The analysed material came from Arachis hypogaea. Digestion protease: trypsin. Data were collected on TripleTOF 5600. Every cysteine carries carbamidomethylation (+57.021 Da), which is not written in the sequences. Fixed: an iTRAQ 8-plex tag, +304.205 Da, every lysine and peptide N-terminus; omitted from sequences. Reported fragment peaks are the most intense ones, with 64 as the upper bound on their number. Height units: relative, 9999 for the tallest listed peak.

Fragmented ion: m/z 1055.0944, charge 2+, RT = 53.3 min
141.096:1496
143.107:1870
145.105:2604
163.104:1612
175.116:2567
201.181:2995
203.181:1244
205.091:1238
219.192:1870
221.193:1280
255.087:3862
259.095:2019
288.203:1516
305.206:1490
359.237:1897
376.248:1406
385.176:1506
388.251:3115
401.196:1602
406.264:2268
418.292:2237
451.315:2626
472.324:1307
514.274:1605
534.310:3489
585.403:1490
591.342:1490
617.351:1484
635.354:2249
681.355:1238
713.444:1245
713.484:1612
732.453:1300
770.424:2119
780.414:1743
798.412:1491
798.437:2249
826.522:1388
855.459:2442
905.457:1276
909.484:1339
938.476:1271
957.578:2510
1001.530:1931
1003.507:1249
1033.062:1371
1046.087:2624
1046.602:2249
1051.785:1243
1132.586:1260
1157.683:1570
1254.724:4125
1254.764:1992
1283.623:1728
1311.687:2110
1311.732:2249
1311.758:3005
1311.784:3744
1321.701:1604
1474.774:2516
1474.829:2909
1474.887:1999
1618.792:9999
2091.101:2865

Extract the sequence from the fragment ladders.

Taking the precursor at m/z 1055.0944 with its charge of 2+, we get a neutral mass of 2108.174 Da.

From a start of water plus a proton (19.018), the y ions read from the C-terminal end:
y1 175.116: +156.098 = R
y2 288.203: +113.087 = L/I
y3 359.237: +71.034 = A
y4 472.324: +113.087 = L/I
y5 585.403: +113.079 = L/I
y ion 957.578: +372.175 = a gap consistent with W + W
y ion 1254.724: +297.146 = a stretch that the mass alone does not identify
y ion 1311.758: +57.034 = G
y ion 1474.829: +163.071 = Y
Subtract the last y ion from the whole peptide (MH+): 634.35 = a stretch that the mass alone does not identify

b series, read from the N-terminus, starting from a proton (1.007):
b1 406.264: +405.257 = T with the terminal +304.21
b2 534.310: +128.046 = Q
b4 798.437: +264.127 = perhaps T + Y (order unknown)
b5 855.459: +57.022 = G
b ion 1283.623: +428.164 = a stretch that the mass alone does not identify

Given the precursor mass, the b ion at 534.310 and the y ion at 1474.829 break bonds that are 101.05 apart: T
Given the precursor mass, the b ion at 1283.623 and the y ion at 957.578 break bonds that are 131.01 apart: M
Given the precursor mass, the b ion at 1283.623 and the y ion at 585.403 break bonds that are 241.16 apart: a stretch that the mass alone does not identify

Together the steps give TQTYG[gap 297.146]M[gap 241.16]LLALR, with each open stretch written as its mass. I and L are not distinguished.

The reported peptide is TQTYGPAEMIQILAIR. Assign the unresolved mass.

The gap of 297.146 is PAE, calculated 297.132.
The gap of 241.16 is IQ, calculated 241.143.
The whole peptide comes to 2108.161 Da, against 2108.174 measured.

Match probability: 0.99
Assigned peaks:
175.116	y1
288.203	y2
359.237	y3
406.264	b1
472.324	y4
534.310	b2
585.403	y5
617.351	b3-H2O
780.414	b4-H2O
798.437	b4
855.459	b5
957.578	y8
1046.087	precursor-H2O²⁺
1157.683	y10
1254.724	y11
1283.623	b9
1311.758	y12
1474.829	y13